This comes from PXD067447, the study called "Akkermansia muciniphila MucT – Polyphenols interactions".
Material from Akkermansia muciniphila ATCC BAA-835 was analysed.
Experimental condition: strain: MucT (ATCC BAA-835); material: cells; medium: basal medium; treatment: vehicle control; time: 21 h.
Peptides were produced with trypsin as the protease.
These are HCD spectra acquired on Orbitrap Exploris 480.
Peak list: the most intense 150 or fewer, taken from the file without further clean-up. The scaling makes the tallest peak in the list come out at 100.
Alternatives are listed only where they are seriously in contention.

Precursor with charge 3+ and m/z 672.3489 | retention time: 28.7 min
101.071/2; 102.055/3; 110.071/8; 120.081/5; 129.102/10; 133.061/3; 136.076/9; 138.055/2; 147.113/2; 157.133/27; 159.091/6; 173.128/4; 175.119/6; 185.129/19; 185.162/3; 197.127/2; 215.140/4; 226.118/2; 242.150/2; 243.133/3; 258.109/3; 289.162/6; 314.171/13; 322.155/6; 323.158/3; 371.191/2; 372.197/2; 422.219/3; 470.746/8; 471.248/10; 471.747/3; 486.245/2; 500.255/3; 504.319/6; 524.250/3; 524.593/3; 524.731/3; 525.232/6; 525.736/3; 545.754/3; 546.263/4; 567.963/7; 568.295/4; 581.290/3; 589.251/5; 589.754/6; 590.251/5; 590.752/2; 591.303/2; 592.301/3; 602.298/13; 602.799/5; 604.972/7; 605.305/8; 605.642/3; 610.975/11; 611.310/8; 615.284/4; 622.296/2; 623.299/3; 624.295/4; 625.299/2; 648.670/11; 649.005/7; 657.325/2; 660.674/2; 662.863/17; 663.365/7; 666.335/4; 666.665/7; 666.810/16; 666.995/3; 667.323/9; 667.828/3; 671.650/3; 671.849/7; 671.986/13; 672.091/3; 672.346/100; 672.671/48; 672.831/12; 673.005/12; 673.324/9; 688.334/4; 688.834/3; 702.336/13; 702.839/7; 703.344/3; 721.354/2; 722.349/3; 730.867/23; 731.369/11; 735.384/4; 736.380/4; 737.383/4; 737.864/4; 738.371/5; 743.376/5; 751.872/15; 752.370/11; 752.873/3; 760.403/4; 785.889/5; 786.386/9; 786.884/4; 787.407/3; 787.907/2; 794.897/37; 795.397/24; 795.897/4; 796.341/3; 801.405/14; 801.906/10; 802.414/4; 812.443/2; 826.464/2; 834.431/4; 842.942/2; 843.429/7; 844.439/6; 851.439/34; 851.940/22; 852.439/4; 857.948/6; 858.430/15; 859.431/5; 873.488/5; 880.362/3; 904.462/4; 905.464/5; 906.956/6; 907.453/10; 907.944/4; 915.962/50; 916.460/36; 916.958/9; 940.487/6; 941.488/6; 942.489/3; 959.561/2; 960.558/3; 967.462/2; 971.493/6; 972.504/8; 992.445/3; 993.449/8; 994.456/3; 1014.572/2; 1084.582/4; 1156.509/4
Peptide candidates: {"ALEIQKELRQMEQENR": "secure, 99%"}
Mods: none | Monoisotopic mass: 2014.0266 Da | Error: -0.8 ppm | Backbone bonds with an ion: 10 of 15 | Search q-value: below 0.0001 | Protein match: Uncharacterized protein (Amuc_1394, B2UKU5) | Neutral mass: 2014.025 Da | Stretches of unproven order: K6-E7, R9-E12, Q13-E14
Annotated peaks: y1+ at 175.119, y2+ at 289.162, y4+ at 546.263, y8++ at 545.754, y9++ at 602.298, y11++ at 730.867, y12++ at 794.897, y13++ at 851.439, y13+++ at 567.963, y14++ at 915.962, y14+++ at 610.975, y15++ at 972.504, y15+++ at 648.670, b2+ at 185.129, b3+ at 314.171, b7+ at 812.443, y11-NH3++ at 722.349, y12-H2O++ at 785.889, y12-NH3++ at 786.386, y14-H2O++ at 906.956, y14-NH3++ at 907.453, a2+ at 157.133, p+++ at 672.346, internal LE-CO at 215.140, internal IQ at 242.150, internal LE at 243.133, internal EQ at 258.109, internal EIQ at 371.191, immonium Q at 101.071, immonium E at 102.055, y13+++ 13C at 568.295, y9++ 13C at 602.799, y14+++ 13C at 611.310, y15+++ 13C at 649.005, y11++ 13C at 731.369, y12-NH3++ 13C at 786.884, y12++ 13C at 795.397, y12++ 13C2 at 795.897, y13++ 13C at 851.940, y13++ 13C2 at 852.439, y14++ 13C at 916.460, y14++ 13C2 at 916.958
Another precursor seems to contribute: RDDGSVLRFDGNAVVIIDKDNNPR (4+, m/z 672.10): y4+ at 500.255, y5+ at 615.284, y6+ at 743.376, y8+ at 971.493, y9+ at 1084.582